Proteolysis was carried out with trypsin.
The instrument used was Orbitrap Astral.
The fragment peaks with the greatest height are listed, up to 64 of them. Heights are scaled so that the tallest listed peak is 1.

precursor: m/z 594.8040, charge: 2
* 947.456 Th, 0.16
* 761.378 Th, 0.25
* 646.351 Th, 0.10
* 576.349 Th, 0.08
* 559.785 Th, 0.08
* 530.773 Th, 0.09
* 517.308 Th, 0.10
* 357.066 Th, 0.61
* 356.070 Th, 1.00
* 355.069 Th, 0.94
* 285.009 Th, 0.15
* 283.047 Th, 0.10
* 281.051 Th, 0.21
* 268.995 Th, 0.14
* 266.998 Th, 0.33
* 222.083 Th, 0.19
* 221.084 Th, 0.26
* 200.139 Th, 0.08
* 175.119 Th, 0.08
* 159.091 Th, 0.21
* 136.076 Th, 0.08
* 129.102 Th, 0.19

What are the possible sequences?
AGLWDEVKDR, 99%

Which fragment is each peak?
159.091 = Imm-W | 175.119 = y1 | 517.308 = y4 | 530.773 = y8^2 | 646.351 = y5 | 761.378 = y6 | 947.456 = y7

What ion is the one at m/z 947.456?
Assignment for m/z 947.456: y7, i.e. the last 7 residues (WDEVKDR), charge 1+.

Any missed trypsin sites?
The sequence shows 1: after K8.